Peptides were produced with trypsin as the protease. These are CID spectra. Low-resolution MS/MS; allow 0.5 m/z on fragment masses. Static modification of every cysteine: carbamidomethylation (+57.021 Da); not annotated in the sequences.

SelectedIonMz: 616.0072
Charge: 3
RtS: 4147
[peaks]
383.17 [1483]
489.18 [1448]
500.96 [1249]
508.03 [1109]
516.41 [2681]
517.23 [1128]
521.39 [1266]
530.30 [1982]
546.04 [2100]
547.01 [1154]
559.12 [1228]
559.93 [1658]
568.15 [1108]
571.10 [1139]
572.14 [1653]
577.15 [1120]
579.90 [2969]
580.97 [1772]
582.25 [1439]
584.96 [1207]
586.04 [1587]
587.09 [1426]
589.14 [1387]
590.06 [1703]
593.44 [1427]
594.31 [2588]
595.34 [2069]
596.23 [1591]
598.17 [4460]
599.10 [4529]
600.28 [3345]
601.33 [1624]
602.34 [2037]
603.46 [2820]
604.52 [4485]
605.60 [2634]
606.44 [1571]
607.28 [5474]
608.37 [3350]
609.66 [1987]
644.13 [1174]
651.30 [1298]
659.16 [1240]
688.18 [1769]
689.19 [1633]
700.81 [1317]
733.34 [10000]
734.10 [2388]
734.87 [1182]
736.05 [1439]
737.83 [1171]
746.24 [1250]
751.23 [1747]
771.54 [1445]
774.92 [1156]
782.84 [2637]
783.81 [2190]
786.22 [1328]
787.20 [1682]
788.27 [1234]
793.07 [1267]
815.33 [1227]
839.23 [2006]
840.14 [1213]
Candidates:
1) FNLALESGNIQIAVASAK	90%
Calculated monoisotopic mass: 1844.9996 Da
Precursor mass error: +0.1 ppm
Share of listed intensity explained: 10%
Backbone bonds with an ion: 7 of 17
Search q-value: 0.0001
Order not shown by the fragments: F1-N2, L3-E6, S7-G8, N9-I10, I12-V14, S16-K18
Ions assigned:
508.03 → y10++
579.90 → y12++
793.07 → y16++
530.30 → b10++
594.31 → b11++
736.05 → b14++
771.54 → b15++